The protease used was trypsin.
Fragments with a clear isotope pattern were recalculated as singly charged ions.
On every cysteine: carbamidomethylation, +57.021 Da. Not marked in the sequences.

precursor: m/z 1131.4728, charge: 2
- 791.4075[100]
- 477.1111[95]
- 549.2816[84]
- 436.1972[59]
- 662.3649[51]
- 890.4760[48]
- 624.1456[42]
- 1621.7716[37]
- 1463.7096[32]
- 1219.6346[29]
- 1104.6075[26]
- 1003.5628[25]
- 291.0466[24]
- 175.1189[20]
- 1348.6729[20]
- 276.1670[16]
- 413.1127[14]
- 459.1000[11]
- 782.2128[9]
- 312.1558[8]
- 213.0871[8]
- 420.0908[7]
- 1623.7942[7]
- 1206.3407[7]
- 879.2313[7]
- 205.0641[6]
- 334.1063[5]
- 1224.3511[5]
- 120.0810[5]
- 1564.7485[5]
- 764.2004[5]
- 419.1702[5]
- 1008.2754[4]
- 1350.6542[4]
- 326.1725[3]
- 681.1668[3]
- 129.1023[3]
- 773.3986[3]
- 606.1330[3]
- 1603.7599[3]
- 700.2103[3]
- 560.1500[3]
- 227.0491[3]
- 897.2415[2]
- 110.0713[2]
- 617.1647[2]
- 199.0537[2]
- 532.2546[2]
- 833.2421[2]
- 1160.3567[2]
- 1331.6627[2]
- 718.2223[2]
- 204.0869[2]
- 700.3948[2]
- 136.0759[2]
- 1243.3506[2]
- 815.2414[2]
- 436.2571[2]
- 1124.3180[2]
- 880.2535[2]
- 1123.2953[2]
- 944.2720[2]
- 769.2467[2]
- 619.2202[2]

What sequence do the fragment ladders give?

For precursor m/z 1131.4728 and charge 2+: neutral mass 2260.931 Da.

y series (read from the C-terminus; start 19.018, water plus a proton):
y1 175.1189: +156.1011 = R
y2 276.1670: +101.0481 = T
y3 436.1972: +160.0302 = C(+57.02)
y4 549.2816: +113.0844 = L/I
y5 662.3649: +113.0833 = L/I
y6 791.4075: +129.0426 = E
y7 890.4760: +99.0685 = V
y8 1003.5628: +113.0868 = L/I
y9 1104.6075: +101.0447 = T
y10 1219.6346: +115.0271 = D
y11 1348.6729: +129.0383 = E
y12 1463.7096: +115.0367 = D
y13 1564.7485: +101.0389 = T
y14 1621.7716: +57.0231 = G
Difference between MH+ and the last y ion: 640.17 = an unassigned stretch

From these steps alone: <gap 640.17>GTDEDTLVELLCTR. Each L may be isoleucine.

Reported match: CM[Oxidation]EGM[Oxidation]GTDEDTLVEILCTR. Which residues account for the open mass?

C[Carbamidomethyl]M[Oxidation]EGM[Oxidation] weighs 640.166, for the gap of 640.17.
Calculated mass 2260.932 Da; observed 2260.931 Da.

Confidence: confident
Assigned peaks: 175.1189 y1; 205.0641 internal GM[Oxidation]; 276.1670 y2; 334.1063 internal M[Oxidation]EG; 419.1702 y3-NH3; 436.1972 y3; 532.2546 y4-NH3; 549.2816 y4; 662.3649 y5; 773.3986 y6-H2O; 791.4075 y6; 890.4760 y7; 1003.5628 y8; 1104.6075 y9; 1219.6346 y10; 1348.6729 y11; 1463.7096 y12; 1564.7485 y13; 1603.7599 y14-H2O; 1621.7716 y14